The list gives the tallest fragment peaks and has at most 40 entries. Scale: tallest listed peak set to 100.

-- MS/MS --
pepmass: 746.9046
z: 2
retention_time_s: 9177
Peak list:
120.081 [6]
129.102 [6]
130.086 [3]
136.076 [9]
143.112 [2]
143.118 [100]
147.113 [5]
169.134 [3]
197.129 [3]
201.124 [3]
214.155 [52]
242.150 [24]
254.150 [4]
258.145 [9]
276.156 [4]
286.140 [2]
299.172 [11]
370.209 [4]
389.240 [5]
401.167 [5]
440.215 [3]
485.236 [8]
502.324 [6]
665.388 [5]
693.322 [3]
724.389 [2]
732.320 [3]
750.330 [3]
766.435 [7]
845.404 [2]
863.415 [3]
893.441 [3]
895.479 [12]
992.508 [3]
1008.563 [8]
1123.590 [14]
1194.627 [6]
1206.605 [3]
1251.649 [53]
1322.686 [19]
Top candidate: [+57.0215]-LAGADIETYLLEK
Match probability: 0.80
Peak labels:
143.118,a1
1251.649,y11
214.155,a2
242.150,b2
1322.686,y12
1123.590,y9
895.479,y7
299.172,b3
258.145,y2-H2O
136.076,Imm-Y
485.236,b5
1008.563,y8
766.435,y6
1194.627,y10
502.324,y4
129.102,y1-H2O
389.240,y3
665.388,y5
147.113,y1
370.209,b4
276.156,y2
130.086,y1-NH3

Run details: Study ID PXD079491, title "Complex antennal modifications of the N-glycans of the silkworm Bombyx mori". The sample is from Bombyx mori. The digestion used trypsin. Peptides were fragmented with HCD and the spectra were recorded on Q Exactive HF.